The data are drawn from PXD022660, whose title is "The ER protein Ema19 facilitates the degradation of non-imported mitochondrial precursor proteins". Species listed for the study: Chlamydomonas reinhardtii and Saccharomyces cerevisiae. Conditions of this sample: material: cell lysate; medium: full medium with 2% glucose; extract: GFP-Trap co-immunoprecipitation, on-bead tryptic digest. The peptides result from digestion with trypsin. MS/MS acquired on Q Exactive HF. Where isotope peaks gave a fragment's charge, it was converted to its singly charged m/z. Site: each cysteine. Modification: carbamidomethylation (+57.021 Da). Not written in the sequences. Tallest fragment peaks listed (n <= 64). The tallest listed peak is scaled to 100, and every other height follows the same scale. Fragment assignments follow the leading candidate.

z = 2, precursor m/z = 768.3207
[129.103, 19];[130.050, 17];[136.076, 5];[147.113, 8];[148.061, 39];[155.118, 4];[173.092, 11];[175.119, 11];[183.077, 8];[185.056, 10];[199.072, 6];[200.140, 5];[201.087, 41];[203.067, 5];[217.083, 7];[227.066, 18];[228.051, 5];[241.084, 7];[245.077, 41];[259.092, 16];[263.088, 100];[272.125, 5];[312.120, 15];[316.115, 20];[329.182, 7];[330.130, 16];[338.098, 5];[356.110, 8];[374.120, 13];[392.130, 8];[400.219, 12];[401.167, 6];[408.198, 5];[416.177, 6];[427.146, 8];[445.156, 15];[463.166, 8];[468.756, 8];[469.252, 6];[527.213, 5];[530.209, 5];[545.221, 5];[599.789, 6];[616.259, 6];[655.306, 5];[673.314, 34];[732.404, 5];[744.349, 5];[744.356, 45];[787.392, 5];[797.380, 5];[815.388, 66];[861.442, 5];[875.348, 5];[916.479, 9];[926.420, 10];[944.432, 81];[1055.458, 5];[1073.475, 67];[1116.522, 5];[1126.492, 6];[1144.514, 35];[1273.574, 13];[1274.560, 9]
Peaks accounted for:
148.061  y1
263.088  y2
392.130  y3
463.166  y4
200.140  b2
329.182  b3
400.219  b4
673.314  b7
744.349  b8
815.388  b9
408.198  b9²⁺
944.432  b10
1073.475  b11
1144.514  b12
130.050  y1-H2O
245.077  y2-H2O
374.120  y3-H2O
445.156  y4-H2O
655.306  b7-H2O
797.380  b9-H2O
926.420  b10-H2O
1055.458  b11-H2O
1126.492  b12-H2O
787.392  a9
1116.522  a12
173.092  int AE-CO
183.077  int AE-H2O
201.087  int AE
241.084  int EE-H2O
259.092  int EE
272.125  int AEA
312.120  int AEE-H2O
316.115  int AED
330.130  int AEE
401.167  int EAAE
First choice: KAEASGEAAEEAEDE
Assignment confidence: very strong, 99%
Close rivals: n/a
PTMs: none; Molecular formula: C60H94N16O31; Theoretical neutral mass: 1534.6271 Da; Precursor mass error: -0.2 ppm; Explained intensity: 74%; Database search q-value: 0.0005; From protein: Small ribosomal subunit protein uS4B (RPS9B, P05755); Protein positions: 180-194; Taxon: Saccharomyces cerevisiae; Cleavage: one end was not made by the enzyme